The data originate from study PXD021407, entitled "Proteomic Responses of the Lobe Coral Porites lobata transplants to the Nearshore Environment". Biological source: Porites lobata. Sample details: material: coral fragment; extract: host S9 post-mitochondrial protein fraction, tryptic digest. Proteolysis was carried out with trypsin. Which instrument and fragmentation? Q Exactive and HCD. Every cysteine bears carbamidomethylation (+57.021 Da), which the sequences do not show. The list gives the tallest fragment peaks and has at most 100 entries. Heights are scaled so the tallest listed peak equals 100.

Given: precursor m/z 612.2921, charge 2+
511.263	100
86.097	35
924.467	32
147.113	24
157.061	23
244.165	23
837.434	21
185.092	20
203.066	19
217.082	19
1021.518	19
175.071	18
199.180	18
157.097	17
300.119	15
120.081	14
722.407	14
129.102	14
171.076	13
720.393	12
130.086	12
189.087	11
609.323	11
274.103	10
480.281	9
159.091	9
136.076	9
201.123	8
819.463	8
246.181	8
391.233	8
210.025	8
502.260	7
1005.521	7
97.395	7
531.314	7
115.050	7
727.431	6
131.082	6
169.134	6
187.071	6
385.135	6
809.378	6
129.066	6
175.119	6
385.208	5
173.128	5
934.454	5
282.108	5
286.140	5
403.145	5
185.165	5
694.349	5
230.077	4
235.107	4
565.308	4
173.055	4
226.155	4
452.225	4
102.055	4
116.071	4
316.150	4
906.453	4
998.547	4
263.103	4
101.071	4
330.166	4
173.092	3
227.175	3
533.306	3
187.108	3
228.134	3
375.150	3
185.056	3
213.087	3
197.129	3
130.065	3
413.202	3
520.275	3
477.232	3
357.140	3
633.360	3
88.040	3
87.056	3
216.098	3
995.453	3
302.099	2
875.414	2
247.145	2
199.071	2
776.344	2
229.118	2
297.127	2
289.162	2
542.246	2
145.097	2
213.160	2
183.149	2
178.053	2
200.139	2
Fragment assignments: 147.113 (y1 +K), 246.181 (y2 +V), 480.281 (y4 +SF), 609.323 (y5 +E), 722.407 (y6 +I), 837.434 (y7 +D), 924.467 (y8 +S), 1021.518 (y9 +P), 511.263 (y9++), 203.066 (b2 +SD), 300.119 (b3 +P), 129.102 (y1-H2O), 130.086 (y1-NH3), 906.453 (y8-H2O), 502.260 (y9-H2O++), 185.056 (b2-H2O), 282.108 (b3-H2O), 175.071 (a2), 157.097 (int PS-CO), 185.092 (int PS), 189.087 (int ES-CO), 199.071 (int ES-H2O), 201.123 (int DI-CO), 213.087 (int DP), 217.082 (int ES), 229.118 (int DI), 235.107 (int SF), 247.145 (int FV), 316.150 (int SDI), 330.166 (int IES), 413.202 (int PSDI), 477.232 (int IESF), 542.246 (int PSDIE), 86.097 (immonium L/I), 88.040 (immonium D), 102.055 (immonium E), 120.081 (immonium F)
Suggested sequence: SDPSDIESFVK
P(correct): 0.99
Mods: none; Calculated mass: 1222.5717 Da; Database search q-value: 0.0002; Protein: phosphoenolpyruvate mutase (PLOB_00011298, A0ABN8NC78); Residues: 223-233; Organism: Porites lobata; Residues whose order the peaks leave open: S1-D2, S8-F9